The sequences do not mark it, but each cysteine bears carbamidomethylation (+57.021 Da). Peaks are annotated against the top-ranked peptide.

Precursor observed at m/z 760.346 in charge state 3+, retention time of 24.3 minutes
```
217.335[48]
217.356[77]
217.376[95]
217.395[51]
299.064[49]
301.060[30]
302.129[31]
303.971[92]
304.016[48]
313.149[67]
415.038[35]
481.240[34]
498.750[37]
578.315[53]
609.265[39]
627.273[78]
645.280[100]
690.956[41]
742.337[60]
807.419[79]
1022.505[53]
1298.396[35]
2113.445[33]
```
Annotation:
y8: 807.419
b3: 313.149
y6: 578.315
y10: 1022.505
b5: 481.240
Leading candidate: PNTPASGANGDGSMSQTQSGSTVK
Match probability: 0.60
Other possibilities: something else (0.40)
Neutral mass: 2278.016 Da

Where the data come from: The sample was taken from Danio rerio. Sample conditions: material: photoreceptor outer segments (retina); genotype: wild type sibling; time: adult, 5 months; extract: sucrose gradient enriched outer segments. Protease used: trypsin. Acquisition details: instrument Q Exactive HF, fragmentation HCD.